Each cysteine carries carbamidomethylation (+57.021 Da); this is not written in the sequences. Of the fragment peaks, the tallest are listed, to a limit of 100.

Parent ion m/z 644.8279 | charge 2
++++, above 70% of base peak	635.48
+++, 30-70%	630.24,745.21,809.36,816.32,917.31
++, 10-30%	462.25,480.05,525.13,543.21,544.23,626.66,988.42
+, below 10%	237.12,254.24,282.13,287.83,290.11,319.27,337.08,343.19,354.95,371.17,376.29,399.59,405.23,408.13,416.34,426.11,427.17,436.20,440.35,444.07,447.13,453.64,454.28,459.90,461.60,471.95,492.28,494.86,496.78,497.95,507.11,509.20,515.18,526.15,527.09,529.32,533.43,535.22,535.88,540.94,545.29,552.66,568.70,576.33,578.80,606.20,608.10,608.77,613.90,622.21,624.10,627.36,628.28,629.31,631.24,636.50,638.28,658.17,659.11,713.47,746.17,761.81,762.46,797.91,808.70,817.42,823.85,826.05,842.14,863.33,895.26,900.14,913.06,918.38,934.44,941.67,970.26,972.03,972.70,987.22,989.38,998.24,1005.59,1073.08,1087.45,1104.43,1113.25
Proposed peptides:
  AIVAATDAEAGGSR [secure]
Mods: none
Chemical formula: C52H89N17O21
Error: -0.5 ppm
Matched intensity: 46%
Bond coverage: 6 of 13
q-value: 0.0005
From protein: Plant intracellular Ras-group-related LRR protein 3 (IRL3, Q7XK44)
Location: 44-57
Organism: Oryza sativa
Order not shown by the fragments: A1-A4, T6-A8, G12-R14
Interpreted peaks:
319.27 → y3
376.29 → y4
447.13 → y5
576.33 → y6
863.33 → y9
934.44 → y10
426.11 → b5
629.31 → y7-H2O
630.24 → y7-NH3
745.21 → y8-NH3
917.31 → y10-NH3
988.42 → y11-NH3
1087.45 → y12-NH3
544.23 → y12-H2O++ or y12-NH3++
635.48 → prec-H2O++
631.24 → y7-NH3 M+1
746.17 → y8-NH3 M+1
918.38 → y10-NH3 M+1
989.38 → y11-NH3 M+1

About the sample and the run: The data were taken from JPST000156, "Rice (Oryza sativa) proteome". The sample was obtained from Oryza sativa. Shotgun proteogenomics of undifferentiated cultured rice cells to build a proteome database that maps peptides to the rice genome and finds novel gene features. Tryptic digests were analysed unfractionated or after strong cation exchange or isoelectric focusing fractionation. Experimental condition: material: undifferentiated cultured cells; extract: tryptic digest; fraction: SCX fraction 1. Enzyme used for proteolysis: trypsin. MS instrument: LTQ Orbitrap. Fragments were measured at unit resolution, so match them within 0.5 m/z.